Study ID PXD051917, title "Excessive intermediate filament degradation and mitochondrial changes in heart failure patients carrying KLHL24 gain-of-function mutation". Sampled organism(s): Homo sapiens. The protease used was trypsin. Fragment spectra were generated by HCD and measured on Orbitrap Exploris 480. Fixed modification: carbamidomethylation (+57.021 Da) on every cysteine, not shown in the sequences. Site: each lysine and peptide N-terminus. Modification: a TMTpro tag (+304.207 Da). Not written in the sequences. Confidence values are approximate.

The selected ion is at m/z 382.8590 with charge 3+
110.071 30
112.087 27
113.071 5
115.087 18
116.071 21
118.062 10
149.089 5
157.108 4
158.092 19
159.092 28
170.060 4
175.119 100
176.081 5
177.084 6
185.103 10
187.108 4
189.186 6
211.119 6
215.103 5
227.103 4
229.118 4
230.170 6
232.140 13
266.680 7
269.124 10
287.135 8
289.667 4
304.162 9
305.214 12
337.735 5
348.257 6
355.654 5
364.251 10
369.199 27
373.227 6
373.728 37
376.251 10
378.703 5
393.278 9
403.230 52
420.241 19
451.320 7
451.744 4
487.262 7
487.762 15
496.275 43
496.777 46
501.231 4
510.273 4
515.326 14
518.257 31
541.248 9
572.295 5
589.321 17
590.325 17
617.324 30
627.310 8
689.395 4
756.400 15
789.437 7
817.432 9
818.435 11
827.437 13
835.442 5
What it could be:
* DWGDHGR (99%)
Modified residues: only the fixed ones | Monoisotopic mass: 1145.5539 Da | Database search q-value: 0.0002 | Order not fixed by the main ion series: G3-D4
Interpreted peaks: 175.119 [y1]; 110.071 [immonium H]; 159.092 [immonium W]; 369.199 [y3]; 112.087 [immonium R-NH3]; 158.092 [y1-NH3]; 420.241 [b1]; 232.140 [y2]; 305.214 [tag ion]; 185.103 [y3²⁺]; 541.248 [y5]; 355.654 [y6-NH3²⁺]; 157.108 [y1-H2O]